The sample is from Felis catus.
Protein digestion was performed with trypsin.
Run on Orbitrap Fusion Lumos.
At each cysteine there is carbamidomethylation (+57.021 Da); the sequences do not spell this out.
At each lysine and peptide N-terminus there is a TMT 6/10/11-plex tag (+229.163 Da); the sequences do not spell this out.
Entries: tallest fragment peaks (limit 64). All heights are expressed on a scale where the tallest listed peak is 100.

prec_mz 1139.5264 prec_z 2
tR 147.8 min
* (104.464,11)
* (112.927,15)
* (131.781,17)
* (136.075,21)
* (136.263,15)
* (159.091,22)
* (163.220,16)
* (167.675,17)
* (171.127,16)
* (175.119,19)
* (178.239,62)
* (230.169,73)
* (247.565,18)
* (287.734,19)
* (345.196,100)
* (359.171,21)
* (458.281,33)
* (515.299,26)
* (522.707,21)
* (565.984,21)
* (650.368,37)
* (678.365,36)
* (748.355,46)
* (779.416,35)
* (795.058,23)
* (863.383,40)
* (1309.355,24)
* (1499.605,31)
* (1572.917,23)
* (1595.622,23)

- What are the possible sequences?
  DLGYTYLNMDDCWIGGR - firm, 99%

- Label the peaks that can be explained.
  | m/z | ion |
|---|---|
| 136.075 | immonium Y |
| 159.091 | immonium W |
| 175.119 | y1 |
| 230.169 | tag ion |
| 345.196 | b1 |
| 458.281 | b2 |
| 515.299 | b3 |
| 650.368 | a4 |
| 678.365 | b4 |
| 748.355 | y6 |
| 779.416 | b5 |
| 863.383 | y7 |

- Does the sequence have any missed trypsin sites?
  Count: 0.

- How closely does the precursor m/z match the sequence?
  The calculated m/z is 1139.5271, so the error is -0.7 ppm.

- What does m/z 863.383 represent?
  The ion observed at m/z 863.383 is y7. It represents the last 7 residues (DCWIGGR), charge 1+.

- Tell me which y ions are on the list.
  y1, y6 and y7.